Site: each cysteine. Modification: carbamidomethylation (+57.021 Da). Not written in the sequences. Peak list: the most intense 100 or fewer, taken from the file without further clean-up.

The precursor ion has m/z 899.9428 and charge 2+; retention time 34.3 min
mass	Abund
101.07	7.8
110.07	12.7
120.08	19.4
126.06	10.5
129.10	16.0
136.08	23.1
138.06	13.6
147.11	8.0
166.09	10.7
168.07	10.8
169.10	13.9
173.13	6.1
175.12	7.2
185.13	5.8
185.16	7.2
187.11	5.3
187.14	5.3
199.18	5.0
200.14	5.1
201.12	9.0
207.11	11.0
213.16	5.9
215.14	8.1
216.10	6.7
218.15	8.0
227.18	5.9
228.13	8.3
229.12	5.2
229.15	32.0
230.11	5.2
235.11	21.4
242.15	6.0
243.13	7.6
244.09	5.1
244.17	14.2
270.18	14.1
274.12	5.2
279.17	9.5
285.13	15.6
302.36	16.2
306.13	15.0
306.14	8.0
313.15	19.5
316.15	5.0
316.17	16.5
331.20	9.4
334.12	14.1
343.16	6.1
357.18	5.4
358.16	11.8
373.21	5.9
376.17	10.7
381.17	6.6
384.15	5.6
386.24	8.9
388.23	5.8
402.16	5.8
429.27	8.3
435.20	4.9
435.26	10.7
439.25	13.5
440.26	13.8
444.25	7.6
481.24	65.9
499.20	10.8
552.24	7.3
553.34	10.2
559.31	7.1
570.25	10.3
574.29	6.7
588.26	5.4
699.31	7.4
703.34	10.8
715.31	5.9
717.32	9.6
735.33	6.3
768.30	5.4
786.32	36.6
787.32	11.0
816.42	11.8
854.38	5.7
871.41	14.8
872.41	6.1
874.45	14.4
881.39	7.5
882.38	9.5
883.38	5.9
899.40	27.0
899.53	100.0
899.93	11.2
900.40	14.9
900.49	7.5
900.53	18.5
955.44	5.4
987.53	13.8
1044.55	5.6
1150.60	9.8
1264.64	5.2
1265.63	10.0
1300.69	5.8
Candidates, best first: {"YAATQNYLTDVDLSPK": "fairly high, 90%"}
PTMs: none; Chemical formula: C80H123N19O28; Monoisotopic mass: 1797.8785 Da; Matched intensity: 15%; Cleavages seen: 10 of 15; Observed mass: 1797.871 Da; Order not shown by the fragments: Y1-A2, T4-Q5, T9-V11, D12-L13
Assigned peaks:
m/z 101.07: Q immonium
m/z 129.10: y(1)-H2O
m/z 136.08: Y immonium
m/z 147.11: y(1)
m/z 207.11: a(2)
m/z 235.11: b(2)
m/z 244.17: y(2)
m/z 306.14: b(3)
m/z 331.20: y(3)
m/z 559.31: y(5)
m/z 874.45: y(8)
m/z 987.53: y(9)
m/z 1150.60: y(10)
m/z 1264.64: y(11)

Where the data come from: This one is from Legionella pneumophila. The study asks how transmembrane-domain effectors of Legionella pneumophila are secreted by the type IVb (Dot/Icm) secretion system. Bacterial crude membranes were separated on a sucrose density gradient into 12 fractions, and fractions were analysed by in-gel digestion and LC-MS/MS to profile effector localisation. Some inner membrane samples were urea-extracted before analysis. Protease: trypsin. The instrument was Q Exactive, and the fragmentation method was HCD.